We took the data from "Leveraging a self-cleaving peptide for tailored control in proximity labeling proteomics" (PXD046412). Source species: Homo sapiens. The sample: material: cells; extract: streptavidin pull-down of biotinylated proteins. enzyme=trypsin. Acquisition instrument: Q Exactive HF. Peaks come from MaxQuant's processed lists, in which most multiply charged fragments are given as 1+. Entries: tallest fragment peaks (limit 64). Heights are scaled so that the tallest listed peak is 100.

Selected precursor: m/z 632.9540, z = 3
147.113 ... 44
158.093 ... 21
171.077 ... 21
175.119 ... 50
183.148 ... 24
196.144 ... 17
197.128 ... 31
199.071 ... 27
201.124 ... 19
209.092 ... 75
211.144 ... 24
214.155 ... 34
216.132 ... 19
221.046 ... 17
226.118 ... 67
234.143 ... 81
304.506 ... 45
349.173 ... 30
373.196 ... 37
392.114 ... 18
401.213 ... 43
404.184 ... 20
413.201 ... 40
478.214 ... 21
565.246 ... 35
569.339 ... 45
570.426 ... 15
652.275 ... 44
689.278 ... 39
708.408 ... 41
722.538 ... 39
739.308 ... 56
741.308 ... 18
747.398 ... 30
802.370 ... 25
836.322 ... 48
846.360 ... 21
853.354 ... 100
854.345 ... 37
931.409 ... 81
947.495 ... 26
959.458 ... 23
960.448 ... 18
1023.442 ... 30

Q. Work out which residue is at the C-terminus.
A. Lysine, K.

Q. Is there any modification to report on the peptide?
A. Yes. Modification list: oxidation on M7.

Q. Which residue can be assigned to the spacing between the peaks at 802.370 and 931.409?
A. Here the gap is 129.039, a match for glutamate (E) with its residue mass of 129.043.

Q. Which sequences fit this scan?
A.
- NKPLSDM[Oxidation]ELNSSSEDSK - very strong, 99%

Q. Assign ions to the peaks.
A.
y8: 853.354
b8: 931.409
y2: 234.143
b2-NH3: 226.118
y7: 739.308
y8-NH3: 836.322
y6: 652.275
y1: 147.113
int. PLSD: 413.201
int. PLSDM[Oxidation]E: 689.278
y5: 565.246
y3: 349.173
b7: 802.370
int. PL-CO: 183.148
int. PL: 211.144
y4: 478.214
y2-H2O: 216.132
int. LS: 201.124
int. DM[Oxidation]E: 392.114

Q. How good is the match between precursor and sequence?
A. A theoretical m/z of 632.9546 puts the error at -0.9 ppm.

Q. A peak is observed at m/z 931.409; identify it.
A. The peak at m/z 931.409 is the ion b8, which here means the first 8 residues (NKPLSDME), charge 1+.

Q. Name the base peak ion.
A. The signal at m/z 853.354 is annotated y8: the last 8 residues (NSSSEDSK), charge 1+.